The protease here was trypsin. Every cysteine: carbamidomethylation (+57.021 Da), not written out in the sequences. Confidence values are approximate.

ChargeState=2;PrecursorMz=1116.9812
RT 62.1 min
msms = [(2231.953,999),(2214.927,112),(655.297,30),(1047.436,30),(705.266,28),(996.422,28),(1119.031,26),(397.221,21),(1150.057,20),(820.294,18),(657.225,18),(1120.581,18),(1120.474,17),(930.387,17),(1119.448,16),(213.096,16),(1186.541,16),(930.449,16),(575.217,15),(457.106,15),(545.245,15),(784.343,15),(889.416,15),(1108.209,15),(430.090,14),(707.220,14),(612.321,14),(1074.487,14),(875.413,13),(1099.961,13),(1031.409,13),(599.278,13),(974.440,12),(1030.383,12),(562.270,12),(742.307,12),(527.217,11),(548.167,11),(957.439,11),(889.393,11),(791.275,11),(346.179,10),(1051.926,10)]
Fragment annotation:
213.096  y2
346.179  a3
397.221  y4
545.245  b5
655.297  y6
705.266  b6
820.294  b7
889.416  y8
930.387  y17++
1030.383  b9-NH3
1047.436  b9
1186.541  y11
Putative IDs:
1) ELMNGCDNLAPEFSEEAIGH, 0.90
PTMs: only the fixed ones
Molecular formula: C93H141N25O35S2
Precursor error: +0.7 ppm
Explained intensity: 13%
Bond coverage: 9 of 19
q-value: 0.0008
Specificity: one end was not made by the enzyme